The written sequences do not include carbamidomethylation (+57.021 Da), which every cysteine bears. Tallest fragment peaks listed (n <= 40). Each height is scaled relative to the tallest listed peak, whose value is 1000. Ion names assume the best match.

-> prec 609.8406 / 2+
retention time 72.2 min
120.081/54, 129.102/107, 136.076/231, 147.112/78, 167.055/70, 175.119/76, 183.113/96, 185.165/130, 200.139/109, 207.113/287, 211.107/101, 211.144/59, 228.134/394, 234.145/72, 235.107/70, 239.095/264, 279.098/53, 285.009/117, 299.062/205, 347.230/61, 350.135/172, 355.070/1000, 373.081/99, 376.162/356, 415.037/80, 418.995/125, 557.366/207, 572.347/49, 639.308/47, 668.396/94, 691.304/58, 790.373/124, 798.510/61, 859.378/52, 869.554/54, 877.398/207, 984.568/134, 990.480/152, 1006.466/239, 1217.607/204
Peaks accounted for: 129.102 y1-H2O, 136.076 immonium Y, 147.112 y1, 207.113 a2, 234.145 y2, 235.107 b2, 347.230 y3, 350.135 b3, 557.366 y5, 668.396 y6-NH3, 798.510 y7, 869.554 y8, 984.568 y9
Top hit: AYDALQPIISK, very strong, 99%
Modified residues: none
Calculated monoisotopic mass: 1217.6656 Da
Mass error: +0.9 ppm
Intensity explained: 26%
Backbone bonds with an ion: 7 of 10
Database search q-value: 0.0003
From protein: Superoxide dismutase (g.24688, A0A1B6FT12)
Residues: 30-40
Neutral mass: 1217.667 Da
Specificity: one end was not made by the enzyme
Stretches of unproven order: A1-Y2, L5-Q6, P7-I8

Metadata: Conditions of this sample: organism: Cuerna striata; material: spermatostyles (pooled from several males); extract: SDS-PAGE gel slice, in-gel tryptic digest; fraction: gel slice 3. The digesting enzyme was trypsin. MS instrument: Orbitrap Fusion Lumos.